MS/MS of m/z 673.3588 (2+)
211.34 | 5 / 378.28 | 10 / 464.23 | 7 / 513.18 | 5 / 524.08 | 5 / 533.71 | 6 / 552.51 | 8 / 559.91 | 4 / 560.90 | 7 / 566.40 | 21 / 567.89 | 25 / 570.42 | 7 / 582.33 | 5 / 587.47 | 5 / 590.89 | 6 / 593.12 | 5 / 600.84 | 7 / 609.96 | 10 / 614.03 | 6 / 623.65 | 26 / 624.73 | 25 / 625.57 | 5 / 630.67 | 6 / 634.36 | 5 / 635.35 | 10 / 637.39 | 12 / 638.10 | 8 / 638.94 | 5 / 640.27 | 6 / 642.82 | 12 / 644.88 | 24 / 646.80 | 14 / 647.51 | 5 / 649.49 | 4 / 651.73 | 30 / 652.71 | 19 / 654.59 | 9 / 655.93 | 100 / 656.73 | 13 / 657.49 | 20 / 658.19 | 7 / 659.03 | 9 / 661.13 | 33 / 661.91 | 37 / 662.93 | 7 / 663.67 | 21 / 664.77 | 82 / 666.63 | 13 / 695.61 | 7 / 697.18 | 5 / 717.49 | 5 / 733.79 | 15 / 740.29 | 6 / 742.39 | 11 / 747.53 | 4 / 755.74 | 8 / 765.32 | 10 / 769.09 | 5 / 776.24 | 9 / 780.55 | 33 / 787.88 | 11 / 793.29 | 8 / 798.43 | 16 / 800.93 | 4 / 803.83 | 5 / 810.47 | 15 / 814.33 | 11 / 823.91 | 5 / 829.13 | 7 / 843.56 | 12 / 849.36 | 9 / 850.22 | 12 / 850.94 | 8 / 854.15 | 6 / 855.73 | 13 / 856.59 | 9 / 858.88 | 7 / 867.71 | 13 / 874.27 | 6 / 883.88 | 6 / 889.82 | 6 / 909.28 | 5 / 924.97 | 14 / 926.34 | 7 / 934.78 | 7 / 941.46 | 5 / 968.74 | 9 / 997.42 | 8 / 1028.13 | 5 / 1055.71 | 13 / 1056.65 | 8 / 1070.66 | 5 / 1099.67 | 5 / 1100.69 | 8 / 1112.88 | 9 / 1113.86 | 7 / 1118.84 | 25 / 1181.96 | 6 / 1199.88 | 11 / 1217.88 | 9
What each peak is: 378.28 [y(4)], 566.40 [y(6) +ST], 695.61 [y(7) +E], 1118.84 [y(11)], 638.10 [y(12) 2+ +R], 552.51 [b(5)], 651.73 [b(6) +V], 780.55 [b(7) +E], 867.71 [b(8) +S], 968.74 [b(9) +T], 1055.71 [b(10) +S], 1112.88 [b(11) +G], 1199.88 [b(12) +S], 1100.69 [y(11)-H2O], 211.34 [b(2)-NH3], 664.77 [precursor-H2O 2+], 1056.65 [b(10) M+1], 1113.86 [b(11) M+1]
Matches: {"ARPNLVESTSGSK": "99%"}
PTMs: none; Cleavages seen: 10 of 12; Observed mass: 1344.703 Da

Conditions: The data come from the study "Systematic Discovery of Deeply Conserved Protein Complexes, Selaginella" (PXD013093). Species: Selaginella moellendorffii. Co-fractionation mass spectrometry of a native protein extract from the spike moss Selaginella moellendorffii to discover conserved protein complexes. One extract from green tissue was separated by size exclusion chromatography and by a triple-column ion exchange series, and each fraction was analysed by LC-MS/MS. The peptides come from proteins digested with trypsin. The experiment used Orbitrap Fusion Lumos as its mass spectrometer. Fragment masses are of low resolution, good to about 0.5 m/z.